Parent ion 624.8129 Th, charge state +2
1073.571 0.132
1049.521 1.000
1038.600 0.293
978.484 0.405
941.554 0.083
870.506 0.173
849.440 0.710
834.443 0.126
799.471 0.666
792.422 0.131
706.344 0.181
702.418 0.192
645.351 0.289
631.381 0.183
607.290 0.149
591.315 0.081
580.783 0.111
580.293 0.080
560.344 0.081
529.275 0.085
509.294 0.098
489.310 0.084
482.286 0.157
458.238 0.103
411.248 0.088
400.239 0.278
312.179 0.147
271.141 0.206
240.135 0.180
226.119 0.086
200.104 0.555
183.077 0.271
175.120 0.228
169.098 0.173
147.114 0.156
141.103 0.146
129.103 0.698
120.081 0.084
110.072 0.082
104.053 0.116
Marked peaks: 110.07 is immonium H; 120.08 is immonium F; 175.12 is y1; 183.08 is b2-NH3; 200.10 is b2; 271.14 is b3; 312.18 is y2; 411.25 is y3; 482.29 is y4; 580.29 is y10-H2O++; 580.78 is y10-NH3++; 645.35 is y5; 792.42 is y6; 849.44 is y7; 978.48 is y8; 1049.52 is y9
Sequence: AQAEGFYAVHR
Probability: 0.99
Formula: C56H81N17O16; Calculated mass: 1247.6047 Da; Intensity explained: 50%; Backbone bonds with an ion: 9 of 10; Order not shown by the fragments: A1-Q2

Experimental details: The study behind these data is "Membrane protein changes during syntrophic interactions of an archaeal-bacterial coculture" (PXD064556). Species in the dataset: Nitratidesulfovibrio vulgaris str. Hildenborough and Methanococcus maripaludis S2. Sample details: material: whole cells; medium: CCMA medium, anaerobic, 37 °C; time: stationary phase. Proteins were proteolysed with trypsin. Acquisition details: instrument Orbitrap Exploris 480, fragmentation HCD.